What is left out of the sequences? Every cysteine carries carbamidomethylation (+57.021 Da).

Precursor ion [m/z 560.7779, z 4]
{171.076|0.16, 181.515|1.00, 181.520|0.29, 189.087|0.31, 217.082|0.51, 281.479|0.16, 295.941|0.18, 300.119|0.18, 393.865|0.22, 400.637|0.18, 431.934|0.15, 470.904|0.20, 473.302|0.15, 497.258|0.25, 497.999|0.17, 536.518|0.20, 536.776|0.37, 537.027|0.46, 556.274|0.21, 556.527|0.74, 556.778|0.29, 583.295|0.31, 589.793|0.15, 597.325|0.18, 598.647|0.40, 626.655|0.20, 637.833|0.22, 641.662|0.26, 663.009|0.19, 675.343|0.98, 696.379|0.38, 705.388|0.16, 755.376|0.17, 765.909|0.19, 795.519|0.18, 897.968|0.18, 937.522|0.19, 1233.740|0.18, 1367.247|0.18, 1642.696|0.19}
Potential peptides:
* TDTESDKAAQQQAAVLHAAER (90%)
Modified residues: none; Monoisotopic mass: 2239.0829 Da; Mass error: -0.2 ppm; Intensity explained: 44%; Bonds covered: 7 of 20; Protein: Uncharacterized protein (CHLRE_07g326100v5, A8IHS0); Residues: 200-220; Protein's organism: Chlamydomonas reinhardtii; Neutral mass: 2239.082 Da
Fragment ions: a2 at 189.087, b2 at 217.082, b3-H2O at 300.119, prec-H2O⁴⁺ at 556.274, prec-NH3⁴⁺ at 556.527, prec-NH3⁴⁺ iso1 at 556.778, y5 at 583.295, y11²⁺ at 597.325, y17³⁺ at 598.647, y18³⁺ at 641.662, y19³⁺ at 675.343, y6 at 696.379, y9 at 937.522

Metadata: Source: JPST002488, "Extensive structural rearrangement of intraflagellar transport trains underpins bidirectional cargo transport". The biological source of the sample is Chlamydomonas reinhardtii. Sample details: strain: CC-4422 (dhc1b-3, mt+); genotype: dhc1b-3 temperature-sensitive dynein-2 heavy chain mutant; material: cilia; treatment: 34 °C for 10 hours, in situ DSSO cross-linking; medium: Tris-acetate-phosphate (TAP); extract: DSSO cross-linked peptides, size exclusion chromatography fraction; fraction: SEC C4. For digestion, trypsin was used. Measurements were performed with Orbitrap Eclipse as the instrument.